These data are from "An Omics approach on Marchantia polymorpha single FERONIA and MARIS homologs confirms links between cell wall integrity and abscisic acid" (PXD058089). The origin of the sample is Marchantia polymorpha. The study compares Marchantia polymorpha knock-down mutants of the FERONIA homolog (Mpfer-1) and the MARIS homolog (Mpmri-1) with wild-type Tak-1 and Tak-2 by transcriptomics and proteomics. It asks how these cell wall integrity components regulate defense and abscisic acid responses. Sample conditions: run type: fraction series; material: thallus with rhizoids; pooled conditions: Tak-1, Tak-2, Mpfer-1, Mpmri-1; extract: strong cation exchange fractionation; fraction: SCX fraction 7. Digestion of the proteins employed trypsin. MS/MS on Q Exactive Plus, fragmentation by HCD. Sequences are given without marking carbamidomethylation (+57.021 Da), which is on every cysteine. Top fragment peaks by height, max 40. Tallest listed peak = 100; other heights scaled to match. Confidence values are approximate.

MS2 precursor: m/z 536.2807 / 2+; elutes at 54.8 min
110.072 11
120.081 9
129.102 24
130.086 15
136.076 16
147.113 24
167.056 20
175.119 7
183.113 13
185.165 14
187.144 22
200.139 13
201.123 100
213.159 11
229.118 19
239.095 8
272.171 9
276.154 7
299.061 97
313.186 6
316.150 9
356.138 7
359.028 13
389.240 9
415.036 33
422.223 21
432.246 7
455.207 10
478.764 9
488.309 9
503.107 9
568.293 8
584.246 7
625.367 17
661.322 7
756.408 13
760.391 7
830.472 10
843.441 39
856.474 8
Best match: DLSMHVLEK
Confidence in the match: secure, 99%
Other possibilities: nothing close
Error: +3.6 ppm
Share of listed intensity explained: 55%
Bond coverage: 8 of 8
Peak annotations: 147.113 -> y1 | 276.154 -> y2 | 389.240 -> y3 | 488.309 -> y4 | 625.367 -> y5 | 313.186 -> y5^2+ | 756.408 -> y6 | 843.441 -> y7 | 422.223 -> y7^2+ | 478.764 -> y8^2+ | 229.118 -> b2 | 316.150 -> b3 | 584.246 -> b5 | 129.102 -> y1-H2O | 130.086 -> y1-NH3 | 201.123 -> a2 | 185.165 -> internal-VL-CO | 213.159 -> internal-VL | 356.138 -> internal-SMH | 455.207 -> internal-SMHV | 110.072 -> immonium H